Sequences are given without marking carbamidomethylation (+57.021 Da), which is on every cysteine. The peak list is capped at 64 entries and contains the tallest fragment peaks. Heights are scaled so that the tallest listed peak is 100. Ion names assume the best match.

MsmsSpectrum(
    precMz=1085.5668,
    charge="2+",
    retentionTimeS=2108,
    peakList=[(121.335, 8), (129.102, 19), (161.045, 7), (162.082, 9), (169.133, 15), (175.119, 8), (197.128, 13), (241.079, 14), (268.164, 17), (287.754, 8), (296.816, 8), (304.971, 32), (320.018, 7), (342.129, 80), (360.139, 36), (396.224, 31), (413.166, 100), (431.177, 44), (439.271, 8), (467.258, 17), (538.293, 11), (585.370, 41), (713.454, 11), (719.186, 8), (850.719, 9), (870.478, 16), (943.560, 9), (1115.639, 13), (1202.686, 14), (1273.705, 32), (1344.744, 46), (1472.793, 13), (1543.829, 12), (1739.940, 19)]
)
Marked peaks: {"129.102": "y1-H2O", "169.133": "internal PV-CO", "197.128": "internal PV", "241.079": "b2-H2O", "268.164": "internal APV", "342.129": "b3-H2O", "360.139": "b3", "396.224": "internal PVAQ", "413.166": "b4-H2O", "431.177": "b4", "467.258": "internal PVAQA", "538.293": "internal PVAQAA", "585.370": "y6", "713.454": "y7", "870.478": "y18++", "943.560": "y9", "1115.639": "y11", "1202.686": "y12", "1273.705": "y13", "1344.744": "y14", "1472.793": "y15", "1543.829": "y16", "1739.940": "y18"}
What it could be: {"[Acetyl]-SETAPVAQAASTATEKPAAAKK": "secure, 99%"}
PTMs: acetylation on the N-terminus; Chemical formula: C92H156N26O34; Precursor error: -4.0 ppm; Explained intensity: 85%; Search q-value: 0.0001; From protein: Histone H1.1 (H1-1, P43275); Position in protein: 2-23; Protein's organism: Mus musculus

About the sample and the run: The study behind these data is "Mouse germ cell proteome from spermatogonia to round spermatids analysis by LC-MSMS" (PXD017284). The specimen is from Mus musculus. Sample details: material: male germ cells; fraction: fraction 2. Protease used: trypsin. Fragmentation: HCD; instrument: Q Exactive HF.